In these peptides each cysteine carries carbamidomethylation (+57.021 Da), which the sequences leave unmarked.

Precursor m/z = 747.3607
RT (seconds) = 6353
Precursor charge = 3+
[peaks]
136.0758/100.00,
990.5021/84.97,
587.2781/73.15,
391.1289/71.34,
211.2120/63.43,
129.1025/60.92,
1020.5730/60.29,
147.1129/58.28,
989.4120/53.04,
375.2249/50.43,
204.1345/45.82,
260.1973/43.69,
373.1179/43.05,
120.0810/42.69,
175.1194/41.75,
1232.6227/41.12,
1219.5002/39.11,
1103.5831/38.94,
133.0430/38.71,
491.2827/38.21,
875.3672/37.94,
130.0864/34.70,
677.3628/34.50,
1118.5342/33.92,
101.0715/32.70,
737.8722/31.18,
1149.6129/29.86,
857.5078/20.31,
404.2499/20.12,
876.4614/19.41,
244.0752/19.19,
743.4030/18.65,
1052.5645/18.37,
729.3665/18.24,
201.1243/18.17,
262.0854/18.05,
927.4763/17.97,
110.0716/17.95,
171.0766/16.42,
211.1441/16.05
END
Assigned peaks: 147.1129 = y1; 260.1973 = y2; 375.2249 = y3; 857.5078 = y7; 1020.5730 = y8; 1149.6129 = y9; 587.2781 = b5; 875.3672 = b7; 989.4120 = b8; 1219.5002 = b10; 129.1025 = y1-H2O; 130.0864 = y1-NH3; 373.1179 = internal-TEC-H2O; 391.1289 = internal-TEC; 101.0715 = immonium Q; 133.0430 = immonium C(cam); 136.0758 = immonium Y
Top candidate: RAETECQNTEYQQLLDIK picked at isotope +1
Est. probability: 90%
Explained intensity: 54%
Cleavages seen: 9 of 17
Protein match: Keratin, type I cytoskeletal 10 (KRT10, P13645)

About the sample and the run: The sample under study is from Homo sapiens. Sample conditions: material: stimulated saliva; extract: LysC and trypsin digest; method: nano-LC C18 reversed phase, Q Exactive HF, top12 DDA HCD. For these spectra the fragmentation method was HCD.